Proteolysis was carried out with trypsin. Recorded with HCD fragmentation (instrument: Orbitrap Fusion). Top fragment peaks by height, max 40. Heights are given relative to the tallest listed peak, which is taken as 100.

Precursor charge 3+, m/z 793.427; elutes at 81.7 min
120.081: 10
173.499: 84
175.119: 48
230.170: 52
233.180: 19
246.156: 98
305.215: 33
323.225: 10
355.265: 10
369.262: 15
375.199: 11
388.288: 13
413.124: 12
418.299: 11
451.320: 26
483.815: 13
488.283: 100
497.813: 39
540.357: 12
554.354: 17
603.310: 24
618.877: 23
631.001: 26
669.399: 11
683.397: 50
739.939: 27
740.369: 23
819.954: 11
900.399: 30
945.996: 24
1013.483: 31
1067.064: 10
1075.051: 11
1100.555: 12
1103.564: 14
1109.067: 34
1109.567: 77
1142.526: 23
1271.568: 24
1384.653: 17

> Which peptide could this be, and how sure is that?
[+304.2071]-K[+304.2071]QELEEIC[+57.0215]HDLEAR (99%)

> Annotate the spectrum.
  175.119 y1
  246.156 y2
  375.199 y3
  488.283 y4
  603.310 y5
  740.369 y6
  900.399 y7
  1013.483 y8
  1142.526 y9
  1271.568 y10
  1384.653 y11
  369.262 b1^2
  497.813 b3^2
  554.354 b4^2
  618.877 b5^2
  683.397 b6^2
  739.939 b7^2
  819.954 b8^2
  945.996 b10^2
  1067.064 b12^2
  413.124 C[+57.0215]HD internal
  305.215 whole tag

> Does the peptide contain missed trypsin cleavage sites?
Yes, 1: after K1.

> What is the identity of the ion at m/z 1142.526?
The signal at m/z 1142.526 is annotated y9: the last 9 residues (EICHDLEAR), charge 1+.

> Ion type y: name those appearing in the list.
y1, y2, y3, y4, y5, y6, y7, y8, y9, y10 and y11.